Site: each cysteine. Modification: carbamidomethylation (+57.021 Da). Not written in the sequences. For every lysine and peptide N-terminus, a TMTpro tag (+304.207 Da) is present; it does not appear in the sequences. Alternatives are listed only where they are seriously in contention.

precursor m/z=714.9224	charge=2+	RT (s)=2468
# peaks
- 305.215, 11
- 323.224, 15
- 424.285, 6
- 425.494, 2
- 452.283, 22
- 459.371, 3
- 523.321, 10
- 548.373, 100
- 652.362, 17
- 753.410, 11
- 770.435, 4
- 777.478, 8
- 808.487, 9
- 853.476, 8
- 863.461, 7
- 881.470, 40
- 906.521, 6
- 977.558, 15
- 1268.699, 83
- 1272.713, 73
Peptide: FAETQPK (secure)
Formula: C53[13C]14H107N11[15N]4O18 | Calculated monoisotopic mass: 1427.8270 Da | Error: +2.3 ppm | Cleavages seen: 5 of 6 | Protein: Elongation factor 1-gamma (EEF1G, P26641) | Protein's organism: Homo sapiens | Stretches of unproven order: P6-K7
Fragment assignments: 548.373 = y2; 777.478 = y4; 906.521 = y5; 977.558 = y6; 452.283 = b1; 523.321 = b2; 652.362 = b3; 753.410 = b4; 881.470 = b5; 863.461 = b5-H2O; 424.285 = a1; 853.476 = a5; 305.215 = whole tag

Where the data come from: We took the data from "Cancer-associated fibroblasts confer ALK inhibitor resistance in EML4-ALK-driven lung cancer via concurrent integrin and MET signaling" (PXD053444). The biological source of the sample is Homo sapiens. Recorded for this sample: run type: fraction series; extract: whole proteome (no phospho-enrichment); tmt channels: vehicle (DMSO) or ALK inhibitor (AL1), monoculture or coculture with fibroblasts, 4 replicates each; fraction: 17. Digestion of the proteins employed trypsin. Which instrument? Q Exactive.